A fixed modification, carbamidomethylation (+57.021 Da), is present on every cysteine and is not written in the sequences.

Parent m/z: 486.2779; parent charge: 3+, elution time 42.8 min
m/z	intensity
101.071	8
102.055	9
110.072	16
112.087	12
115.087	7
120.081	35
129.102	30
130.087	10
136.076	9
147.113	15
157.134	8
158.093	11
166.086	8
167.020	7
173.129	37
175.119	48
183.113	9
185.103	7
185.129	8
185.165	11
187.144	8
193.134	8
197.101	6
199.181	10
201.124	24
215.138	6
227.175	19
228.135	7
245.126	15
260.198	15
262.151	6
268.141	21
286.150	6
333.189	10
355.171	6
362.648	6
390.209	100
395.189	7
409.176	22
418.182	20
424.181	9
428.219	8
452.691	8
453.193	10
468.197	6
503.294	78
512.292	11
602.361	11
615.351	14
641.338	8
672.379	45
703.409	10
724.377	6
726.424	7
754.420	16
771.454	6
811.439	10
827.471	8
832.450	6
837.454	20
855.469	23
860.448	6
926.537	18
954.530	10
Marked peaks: 101.071 immonium Q, 102.055 immonium E, 112.087 immonium R-NH3, 158.093 y1-NH3, 173.129 int(TV-CO), 175.119 y1, 183.113 int(TV-H2O), 201.124 int(TV), 228.135 b2, 245.126 y2-NH3, 262.151 y2, 333.189 y3, 390.209 y4, 503.294 y5, 512.292 b4, 602.361 y6, 615.351 y11++, 672.379 y12++, 703.409 y7, 726.424 a6, 754.420 b6, 827.471 a7, 832.450 y8, 837.454 b7-H2O, 855.469 b7, 926.537 a8, 954.530 b8
Best candidate: LNQRLETVLGASR 99%
Modified residues: none
Formula: C61H109N21O20
Error: -2.7 ppm
Intensity explained: 58%
Cleavages seen: 11 of 12
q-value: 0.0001
Precursor neutral mass: 1455.812 Da

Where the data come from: The proteins were cleaved with trypsin. Instrument and fragmentation method: Q Exactive, HCD.